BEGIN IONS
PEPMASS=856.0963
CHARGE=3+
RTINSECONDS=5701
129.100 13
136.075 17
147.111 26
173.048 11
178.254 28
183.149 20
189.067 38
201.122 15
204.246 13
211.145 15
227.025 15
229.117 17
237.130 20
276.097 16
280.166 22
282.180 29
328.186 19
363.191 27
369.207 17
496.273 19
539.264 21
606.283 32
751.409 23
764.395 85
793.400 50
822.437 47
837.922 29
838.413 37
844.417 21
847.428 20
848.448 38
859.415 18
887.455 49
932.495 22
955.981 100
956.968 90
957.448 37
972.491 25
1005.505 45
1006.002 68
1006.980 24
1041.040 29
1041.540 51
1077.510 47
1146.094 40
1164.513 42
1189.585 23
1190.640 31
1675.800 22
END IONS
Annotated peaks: {"y1": 147.111, "b2": 189.067, "b3": 276.097, "int. PLA": 282.180, "y3": 363.191, "b10++": 496.273, "b6-H2O": 539.264, "y5": 606.283, "y21+++": 764.395, "b8": 793.400, "y15++": 837.922, "y16++": 887.455, "y17++": 955.981, "b19-NH3++": 972.491, "y18++": 1005.505, "y18++ isotope": 1006.002, "y19++": 1041.040, "y19++ isotope": 1041.540, "y21++": 1146.094, "y22++": 1189.585}
Interpretation: GMSPLAVHVVNVLGGREEDGWSEK, very likely
Molecular formula: C111H176N32O36S
Calculated monoisotopic mass: 2565.2646 Da
Precursor mass error: +1.0 ppm
Share of listed intensity explained: 51%
Bonds covered: 11 of 23
Observed mass: 2565.267 Da
Order not fixed by the main ion series: G1-M2, P4-L5, N11-D19, G20-W21, S22-E23

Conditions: Experimental condition: organism: Saccharomyces cerevisiae. The peptides come from proteins digested with trypsin. Ion dissociation was performed by HCD.